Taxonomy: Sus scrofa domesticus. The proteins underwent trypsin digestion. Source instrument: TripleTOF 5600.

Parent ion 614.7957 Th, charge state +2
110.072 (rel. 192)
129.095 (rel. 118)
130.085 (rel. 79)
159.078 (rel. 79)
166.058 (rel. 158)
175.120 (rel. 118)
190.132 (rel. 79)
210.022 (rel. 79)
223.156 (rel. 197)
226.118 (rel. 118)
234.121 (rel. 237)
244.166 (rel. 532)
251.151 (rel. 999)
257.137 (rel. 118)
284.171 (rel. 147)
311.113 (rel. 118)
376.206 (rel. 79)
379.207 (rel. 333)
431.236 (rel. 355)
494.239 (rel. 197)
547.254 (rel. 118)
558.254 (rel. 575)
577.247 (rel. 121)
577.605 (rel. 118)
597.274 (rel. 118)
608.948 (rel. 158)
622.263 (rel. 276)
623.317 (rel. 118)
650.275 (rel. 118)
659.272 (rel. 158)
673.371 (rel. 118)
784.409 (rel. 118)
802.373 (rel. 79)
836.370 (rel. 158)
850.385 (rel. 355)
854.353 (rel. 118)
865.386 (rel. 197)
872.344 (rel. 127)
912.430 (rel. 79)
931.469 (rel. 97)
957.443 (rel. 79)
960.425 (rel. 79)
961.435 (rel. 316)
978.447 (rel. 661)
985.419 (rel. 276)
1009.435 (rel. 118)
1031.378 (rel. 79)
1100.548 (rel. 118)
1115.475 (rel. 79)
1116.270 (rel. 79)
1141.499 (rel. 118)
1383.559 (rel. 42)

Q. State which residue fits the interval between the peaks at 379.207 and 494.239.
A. The observed gap, 115.032, agrees with the residue mass of aspartate (D), 115.027.

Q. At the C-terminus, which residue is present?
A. Lysine, K.

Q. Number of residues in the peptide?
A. It has 10 residues.

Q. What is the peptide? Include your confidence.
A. LHQDIC(+57.02)SMPK 99%

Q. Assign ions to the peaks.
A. 110.07: imm(H), 130.09: y1-17, 223.16: a2, 244.17: y2, 251.15: b2, 379.21: b3, 494.24: b4, 558.25: y9^2, 622.26: y5, 836.37: b7-18, 850.39: y7, 960.43: y8-18, 978.45: y8, 985.42: b8, 1115.48: y9